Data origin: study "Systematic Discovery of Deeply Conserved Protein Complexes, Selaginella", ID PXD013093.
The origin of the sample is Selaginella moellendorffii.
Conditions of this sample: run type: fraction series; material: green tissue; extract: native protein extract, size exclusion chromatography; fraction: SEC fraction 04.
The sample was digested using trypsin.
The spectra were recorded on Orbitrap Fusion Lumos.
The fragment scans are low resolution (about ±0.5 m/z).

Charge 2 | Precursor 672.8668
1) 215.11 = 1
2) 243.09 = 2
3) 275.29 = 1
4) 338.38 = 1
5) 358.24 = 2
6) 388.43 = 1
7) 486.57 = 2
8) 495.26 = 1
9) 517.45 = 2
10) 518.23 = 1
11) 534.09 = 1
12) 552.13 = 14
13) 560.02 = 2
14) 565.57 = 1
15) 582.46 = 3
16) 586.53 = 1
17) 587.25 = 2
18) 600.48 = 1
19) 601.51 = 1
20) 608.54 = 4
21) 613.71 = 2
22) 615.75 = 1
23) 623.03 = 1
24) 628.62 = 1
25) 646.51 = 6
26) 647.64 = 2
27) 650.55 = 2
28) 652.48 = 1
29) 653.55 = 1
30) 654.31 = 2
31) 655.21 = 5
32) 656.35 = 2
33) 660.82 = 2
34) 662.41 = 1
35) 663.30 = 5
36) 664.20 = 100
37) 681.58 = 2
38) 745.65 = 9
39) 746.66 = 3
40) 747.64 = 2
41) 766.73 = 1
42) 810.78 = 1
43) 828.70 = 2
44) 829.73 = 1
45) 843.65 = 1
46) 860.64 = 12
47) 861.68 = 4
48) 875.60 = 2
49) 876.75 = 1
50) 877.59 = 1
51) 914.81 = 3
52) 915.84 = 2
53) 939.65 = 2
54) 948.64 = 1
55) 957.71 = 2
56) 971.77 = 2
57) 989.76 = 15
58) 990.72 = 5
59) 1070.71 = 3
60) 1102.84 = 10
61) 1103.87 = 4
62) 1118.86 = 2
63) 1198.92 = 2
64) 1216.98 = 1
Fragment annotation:
* 517.45 = y4
* 646.51 = y5 +E
* 745.65 = y6 +V
* 860.64 = y7 +D
* 989.76 = y8 +E
* 1102.84 = y9 +L
* 552.13 = y9(2+)
* 608.54 = y10(2+) +L
* 1070.71 = b9
* 971.77 = y8-H2O
* 486.57 = y8-H2O(2+)
* 582.46 = b5-H2O
* 664.20 = prec-H2O(2+)
* 647.64 = y5 isotope
* 746.66 = y6 isotope
* 861.68 = y7 isotope
* 990.72 = y8 isotope
* 1103.87 = y9 isotope
Candidates, best first:
1. ELLEDVEELKK, 99%
Modifications: none
Theoretical neutral mass: 1343.7184 Da
Precursor mass error: +0.5 ppm
Intensity explained: 73%
Cleavages seen: 8 of 10
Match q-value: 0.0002
From protein: Cyanobacterial aminoacyl-tRNA synthetase CAAD domain-containing protein (SELMODRAFT_49217, D8SKX5)
Protein's organism: Selaginella moellendorffii
Neutral mass: 1343.719 Da